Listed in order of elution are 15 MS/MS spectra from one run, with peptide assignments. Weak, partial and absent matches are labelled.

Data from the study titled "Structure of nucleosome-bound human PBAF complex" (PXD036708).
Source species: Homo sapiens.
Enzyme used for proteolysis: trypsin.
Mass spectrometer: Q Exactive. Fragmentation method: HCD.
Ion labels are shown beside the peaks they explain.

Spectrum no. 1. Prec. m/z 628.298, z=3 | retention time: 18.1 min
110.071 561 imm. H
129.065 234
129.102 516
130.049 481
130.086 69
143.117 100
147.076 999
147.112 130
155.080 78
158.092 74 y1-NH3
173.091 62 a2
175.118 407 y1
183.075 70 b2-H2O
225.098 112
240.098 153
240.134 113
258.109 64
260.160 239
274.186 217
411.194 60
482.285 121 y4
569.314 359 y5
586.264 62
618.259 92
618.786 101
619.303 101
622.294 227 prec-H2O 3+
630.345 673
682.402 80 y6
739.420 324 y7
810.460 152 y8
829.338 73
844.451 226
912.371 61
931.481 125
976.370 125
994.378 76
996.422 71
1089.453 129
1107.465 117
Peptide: EAEKSED(-18.01)SSGAAGLSGLHR
Match confidence: 10%
Other contenders: EAEKS(-18.01)EDSSGAAGLSGLHR (prob. 5%); EAEKSEDS(-18.01)SGAAGLSGLHR (prob. 5%); EAEKSEDSS(-18.01)GAAGLSGLHR (prob. 5%)
Positional isomers that this scan does not fully resolve.
Precursor neutral mass: 1881.872 Da

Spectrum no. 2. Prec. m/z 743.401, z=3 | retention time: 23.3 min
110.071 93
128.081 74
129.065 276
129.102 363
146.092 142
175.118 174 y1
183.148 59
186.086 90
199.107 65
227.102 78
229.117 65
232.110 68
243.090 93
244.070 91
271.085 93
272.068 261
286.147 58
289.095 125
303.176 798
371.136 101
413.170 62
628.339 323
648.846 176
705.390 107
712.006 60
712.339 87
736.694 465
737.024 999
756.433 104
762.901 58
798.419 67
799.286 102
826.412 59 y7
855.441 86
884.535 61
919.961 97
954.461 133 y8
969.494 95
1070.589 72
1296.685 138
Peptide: KRPAPQQIQQVQQQAVQN(-17.03)R
Match confidence: 15%
Other contenders: KRPAPQQIQQVQQQAVQ(-17.03)NR (prob. 5%); KRPAPQQIQQVQQ(-17.03)QAVQNR (prob. 5%); KRPAPQQIQQVQQQ(-17.03)AVQNR (prob. 5%)
Positional isomers that this scan does not fully resolve.
Precursor neutral mass: 2227.181 Da

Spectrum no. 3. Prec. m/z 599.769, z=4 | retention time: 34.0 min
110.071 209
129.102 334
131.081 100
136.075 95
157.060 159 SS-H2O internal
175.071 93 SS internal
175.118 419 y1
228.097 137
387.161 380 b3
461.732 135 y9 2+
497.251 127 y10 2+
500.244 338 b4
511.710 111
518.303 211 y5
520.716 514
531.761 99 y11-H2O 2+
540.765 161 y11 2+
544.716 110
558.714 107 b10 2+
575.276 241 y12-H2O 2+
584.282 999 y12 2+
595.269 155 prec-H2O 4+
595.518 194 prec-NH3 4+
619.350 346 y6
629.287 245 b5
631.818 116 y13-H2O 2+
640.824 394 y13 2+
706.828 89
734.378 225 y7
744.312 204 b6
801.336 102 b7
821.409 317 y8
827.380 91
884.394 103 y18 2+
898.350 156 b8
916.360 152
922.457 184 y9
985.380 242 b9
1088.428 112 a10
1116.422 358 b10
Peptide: RDDIEDGD(-18.01)SMISSATSDTGSAKR
Match confidence: 50%
Other contenders: RDDIEDGDS(-18.01)MISSATSDTGSAKR (prob. 40%)
Positional isomers that this scan does not fully resolve.
From protein: Protein polybromo-1 (PBRM1, Q86U86)
Precursor neutral mass: 2395.047 Da

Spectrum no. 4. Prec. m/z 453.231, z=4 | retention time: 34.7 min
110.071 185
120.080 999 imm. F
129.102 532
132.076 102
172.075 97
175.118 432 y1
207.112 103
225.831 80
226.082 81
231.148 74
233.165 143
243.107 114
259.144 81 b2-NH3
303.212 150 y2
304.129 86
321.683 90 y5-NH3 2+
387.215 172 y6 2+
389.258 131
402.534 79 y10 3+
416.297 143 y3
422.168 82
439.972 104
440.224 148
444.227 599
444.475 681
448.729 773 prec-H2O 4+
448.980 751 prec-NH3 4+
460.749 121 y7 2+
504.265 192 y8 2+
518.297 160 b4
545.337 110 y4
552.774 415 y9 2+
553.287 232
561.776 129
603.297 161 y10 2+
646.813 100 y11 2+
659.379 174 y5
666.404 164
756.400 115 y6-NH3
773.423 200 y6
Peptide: KFLESTD(-18.01)SFNNELKR
Match confidence: 50%
Other contenders: KFLEST(-18.01)DSFNNELKR (prob. 35%)
Positional isomers that this scan does not fully resolve.
From protein: SWI/SNF-related matrix-associated actin-dependent regulator of chromatin subfamily E member 1 (SMARCE1, Q969G3)
Precursor neutral mass: 1808.895 Da

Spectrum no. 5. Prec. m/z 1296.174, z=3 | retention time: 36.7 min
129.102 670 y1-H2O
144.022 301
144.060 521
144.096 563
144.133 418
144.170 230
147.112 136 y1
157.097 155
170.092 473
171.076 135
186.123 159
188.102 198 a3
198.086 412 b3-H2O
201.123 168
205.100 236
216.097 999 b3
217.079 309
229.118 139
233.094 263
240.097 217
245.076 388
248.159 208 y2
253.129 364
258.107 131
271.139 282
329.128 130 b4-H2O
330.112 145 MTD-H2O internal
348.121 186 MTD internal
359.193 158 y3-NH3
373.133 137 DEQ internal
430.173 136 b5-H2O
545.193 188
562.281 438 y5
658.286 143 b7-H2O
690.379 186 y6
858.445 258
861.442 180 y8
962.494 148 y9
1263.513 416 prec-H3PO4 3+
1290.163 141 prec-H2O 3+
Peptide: GGTMTDLDEQEDESMETTGKDEDENS(+79.97)TGNKGEQTK
Match confidence: 30%
Other contenders: GGTMTDLDEQEDES(+79.97)METTGKDEDENSTGNKGEQTK (prob. 15%)
Positional isomers that this scan does not fully resolve.
Precursor neutral mass: 3885.500 Da

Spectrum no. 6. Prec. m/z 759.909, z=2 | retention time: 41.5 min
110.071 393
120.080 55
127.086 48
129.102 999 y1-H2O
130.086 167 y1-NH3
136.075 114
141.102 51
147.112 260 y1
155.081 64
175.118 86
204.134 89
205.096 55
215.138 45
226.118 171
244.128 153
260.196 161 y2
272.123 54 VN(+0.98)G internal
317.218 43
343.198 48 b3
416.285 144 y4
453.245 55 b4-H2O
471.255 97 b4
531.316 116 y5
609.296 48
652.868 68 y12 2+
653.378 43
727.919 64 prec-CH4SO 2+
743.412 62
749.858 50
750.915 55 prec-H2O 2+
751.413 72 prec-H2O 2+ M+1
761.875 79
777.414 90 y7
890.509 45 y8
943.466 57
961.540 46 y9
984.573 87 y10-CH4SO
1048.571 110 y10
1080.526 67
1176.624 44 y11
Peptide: VDKQSALM(+15.99)VN(+0.98)GVLK
Match confidence: 99%
Molecular formula: C65H115N17O22S
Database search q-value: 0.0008
From protein: SWI/SNF-related matrix-associated actin-dependent regulator of chromatin subfamily A member 4 (SMARCA4, P51532)
Precursor neutral mass: 1517.803 Da

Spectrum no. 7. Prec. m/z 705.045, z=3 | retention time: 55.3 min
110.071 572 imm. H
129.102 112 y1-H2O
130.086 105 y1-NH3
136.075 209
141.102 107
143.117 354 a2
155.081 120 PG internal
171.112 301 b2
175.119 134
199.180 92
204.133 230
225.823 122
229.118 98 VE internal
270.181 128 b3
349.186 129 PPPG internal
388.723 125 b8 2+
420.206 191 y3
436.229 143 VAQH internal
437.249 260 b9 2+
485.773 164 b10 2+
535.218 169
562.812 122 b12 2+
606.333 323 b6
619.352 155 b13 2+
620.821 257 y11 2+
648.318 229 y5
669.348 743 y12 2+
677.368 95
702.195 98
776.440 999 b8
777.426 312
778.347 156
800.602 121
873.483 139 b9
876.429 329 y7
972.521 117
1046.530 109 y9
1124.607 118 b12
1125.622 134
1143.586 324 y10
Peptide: AVVAQHVAPPPGIVEIDSE(+57.02)K
Match confidence: 60%
Other contenders: AVVAQHVAPPPGIVEIDSEK(+57.02) (prob. 10%)
Positional isomers that this scan does not fully resolve.
Precursor neutral mass: 2112.113 Da

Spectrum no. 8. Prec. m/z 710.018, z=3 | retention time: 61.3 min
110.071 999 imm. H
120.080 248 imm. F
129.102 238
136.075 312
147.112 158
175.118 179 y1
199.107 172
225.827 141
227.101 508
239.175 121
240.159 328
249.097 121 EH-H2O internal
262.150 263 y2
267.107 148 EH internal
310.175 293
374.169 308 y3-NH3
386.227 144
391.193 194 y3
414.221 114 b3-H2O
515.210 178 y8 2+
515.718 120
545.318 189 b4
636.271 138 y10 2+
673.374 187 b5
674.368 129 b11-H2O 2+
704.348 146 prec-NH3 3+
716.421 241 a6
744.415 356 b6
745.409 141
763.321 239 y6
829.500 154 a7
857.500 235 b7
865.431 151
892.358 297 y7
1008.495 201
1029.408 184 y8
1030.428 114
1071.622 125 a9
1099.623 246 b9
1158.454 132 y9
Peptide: (+57.02)-RAFLQAILEHEEQDESR
Match confidence: 70%
Precursor neutral mass: 2127.032 Da

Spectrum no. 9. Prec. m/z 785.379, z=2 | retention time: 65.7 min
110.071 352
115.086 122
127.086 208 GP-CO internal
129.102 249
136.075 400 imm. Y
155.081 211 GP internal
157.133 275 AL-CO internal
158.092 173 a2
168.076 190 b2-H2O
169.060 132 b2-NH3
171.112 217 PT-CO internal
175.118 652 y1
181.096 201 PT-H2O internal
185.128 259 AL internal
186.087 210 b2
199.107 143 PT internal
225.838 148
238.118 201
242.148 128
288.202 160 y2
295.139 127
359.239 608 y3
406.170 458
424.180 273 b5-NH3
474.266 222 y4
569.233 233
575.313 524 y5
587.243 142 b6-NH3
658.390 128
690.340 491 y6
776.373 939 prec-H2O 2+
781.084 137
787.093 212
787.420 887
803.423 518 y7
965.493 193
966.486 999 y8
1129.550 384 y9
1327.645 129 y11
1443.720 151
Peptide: QGGPTYYIDTN(+0.98)ALR
Match confidence: 99%
Molecular formula: C69H104N18O24
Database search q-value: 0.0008
From protein: Actin-like protein 6A (ACTL6A, O96019)
Precursor neutral mass: 1568.743 Da

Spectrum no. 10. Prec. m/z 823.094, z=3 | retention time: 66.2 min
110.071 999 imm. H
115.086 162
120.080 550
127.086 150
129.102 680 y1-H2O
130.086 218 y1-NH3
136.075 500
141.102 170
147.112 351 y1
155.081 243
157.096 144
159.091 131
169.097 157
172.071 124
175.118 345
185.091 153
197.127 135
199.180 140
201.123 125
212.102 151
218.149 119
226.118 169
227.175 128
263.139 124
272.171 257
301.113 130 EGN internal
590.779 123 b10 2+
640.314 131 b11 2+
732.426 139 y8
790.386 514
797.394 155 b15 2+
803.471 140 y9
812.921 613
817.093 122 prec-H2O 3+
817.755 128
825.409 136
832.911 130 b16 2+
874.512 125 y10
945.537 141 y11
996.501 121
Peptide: KVEH(+57.02)EISEGNVATAAAAALASAATK
Match confidence: 20%
Other contenders: KVE(+57.02)HEISEGNVATAAAAALASAATK (prob. 5%); KVEHE(+57.02)ISEGNVATAAAAALASAATK (prob. 5%); KVEHEISE(+57.02)GNVATAAAAALASAATK (prob. 5%)
Positional isomers that this scan does not fully resolve.
Precursor neutral mass: 2466.260 Da

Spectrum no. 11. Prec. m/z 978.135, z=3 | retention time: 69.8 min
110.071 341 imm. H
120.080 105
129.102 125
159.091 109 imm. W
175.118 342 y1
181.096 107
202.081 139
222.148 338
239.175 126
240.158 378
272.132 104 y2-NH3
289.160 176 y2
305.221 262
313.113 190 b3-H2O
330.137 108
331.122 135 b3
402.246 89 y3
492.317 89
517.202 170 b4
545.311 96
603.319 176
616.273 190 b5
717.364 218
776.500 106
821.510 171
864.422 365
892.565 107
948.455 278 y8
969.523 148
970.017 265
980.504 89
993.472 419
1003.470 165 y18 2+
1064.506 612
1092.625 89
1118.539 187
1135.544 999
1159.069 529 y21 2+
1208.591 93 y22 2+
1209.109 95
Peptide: N(+0.98)SQWVPTLPNSSHHLDAVPC(+57.02)STTINR
Match confidence: 45%
Other contenders: NSQ(+0.98)WVPTLPNSSHHLDAVPC(+57.02)STTINR (prob. 40%)
Positional isomers that this scan does not fully resolve.
From protein: SWI/SNF-related matrix-associated actin-dependent regulator of chromatin subfamily B member 1 (SMARCB1, Q12824)
Precursor neutral mass: 2931.383 Da

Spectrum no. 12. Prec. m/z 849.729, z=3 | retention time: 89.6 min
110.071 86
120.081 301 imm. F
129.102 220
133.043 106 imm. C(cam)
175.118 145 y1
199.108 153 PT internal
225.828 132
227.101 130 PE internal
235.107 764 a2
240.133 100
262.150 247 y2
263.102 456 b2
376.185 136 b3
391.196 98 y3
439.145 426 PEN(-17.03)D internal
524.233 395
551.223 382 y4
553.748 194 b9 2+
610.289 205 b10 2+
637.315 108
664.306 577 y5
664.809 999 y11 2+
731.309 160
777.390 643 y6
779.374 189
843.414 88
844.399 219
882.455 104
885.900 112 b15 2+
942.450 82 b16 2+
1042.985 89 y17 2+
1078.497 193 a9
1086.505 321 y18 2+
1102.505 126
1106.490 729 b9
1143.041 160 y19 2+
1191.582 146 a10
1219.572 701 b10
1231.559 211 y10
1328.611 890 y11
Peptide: DFLSC(+57.02)RPTEIPEN(-17.03)DILLC(+57.02)ESR
Match confidence: 70%
Precursor neutral mass: 2546.165 Da

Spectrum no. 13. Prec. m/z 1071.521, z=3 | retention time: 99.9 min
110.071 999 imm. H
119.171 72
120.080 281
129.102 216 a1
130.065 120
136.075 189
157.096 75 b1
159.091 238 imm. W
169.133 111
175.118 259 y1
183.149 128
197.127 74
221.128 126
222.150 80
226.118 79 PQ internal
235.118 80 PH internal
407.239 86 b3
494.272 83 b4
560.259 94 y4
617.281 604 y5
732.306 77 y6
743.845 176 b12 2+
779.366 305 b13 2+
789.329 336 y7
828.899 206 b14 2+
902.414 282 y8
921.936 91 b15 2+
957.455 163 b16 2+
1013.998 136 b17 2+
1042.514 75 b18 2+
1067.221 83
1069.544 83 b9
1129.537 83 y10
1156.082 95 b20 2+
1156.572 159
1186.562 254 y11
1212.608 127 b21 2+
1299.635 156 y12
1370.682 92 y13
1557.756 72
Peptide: (+43.01)-LLHSPHQNVC(+57.02)EQAVWALGNIIGDGPQC(+57.02)R
Match confidence: 85%
Molecular formula: C137H214N44O42S2
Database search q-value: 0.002
From protein: Importin subunit alpha-3 (KPNA4, O00629)
Precursor neutral mass: 3211.541 Da

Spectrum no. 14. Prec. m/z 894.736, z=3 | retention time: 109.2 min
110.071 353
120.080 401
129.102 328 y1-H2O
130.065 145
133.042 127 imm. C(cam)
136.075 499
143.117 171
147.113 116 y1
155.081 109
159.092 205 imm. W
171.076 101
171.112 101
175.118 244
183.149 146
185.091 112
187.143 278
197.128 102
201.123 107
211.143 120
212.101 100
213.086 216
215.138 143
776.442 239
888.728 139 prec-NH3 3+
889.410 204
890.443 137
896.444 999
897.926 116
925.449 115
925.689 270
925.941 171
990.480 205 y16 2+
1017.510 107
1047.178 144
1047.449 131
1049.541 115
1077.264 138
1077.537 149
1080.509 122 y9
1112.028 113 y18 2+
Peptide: NTGDADQWC(+57.02)PLLETLTDAEM(+15.99)EKK at M+1
Match confidence: 45%
Precursor neutral mass: 2681.186 Da (M+1 peak)

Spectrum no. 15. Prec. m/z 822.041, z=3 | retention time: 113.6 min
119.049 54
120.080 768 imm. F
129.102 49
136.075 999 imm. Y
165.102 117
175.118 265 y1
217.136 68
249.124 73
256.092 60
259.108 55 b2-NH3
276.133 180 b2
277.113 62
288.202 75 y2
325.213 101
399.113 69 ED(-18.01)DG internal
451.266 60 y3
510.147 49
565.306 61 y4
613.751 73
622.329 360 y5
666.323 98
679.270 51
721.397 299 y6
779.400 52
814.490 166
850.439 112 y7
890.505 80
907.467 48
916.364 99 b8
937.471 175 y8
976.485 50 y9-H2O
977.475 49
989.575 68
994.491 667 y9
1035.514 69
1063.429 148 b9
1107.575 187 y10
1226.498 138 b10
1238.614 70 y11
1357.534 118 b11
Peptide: FQLED(-18.01)DGEFYMIGSEVGNYLR
Match confidence: 30%
Other contenders: FQLEDD(-18.01)GEFYMIGSEVGNYLR (prob. 30%); FQLEDDGE(-18.01)FYMIGSEVGNYLR (prob. 10%); FQLE(-18.01)DDGEFYMIGSEVGNYLR (prob. 10%)
Positional isomers that this scan does not fully resolve.
From protein: SWI/SNF-related matrix-associated actin-dependent regulator of chromatin subfamily B member 1 (SMARCB1, Q12824)
Precursor neutral mass: 2463.101 Da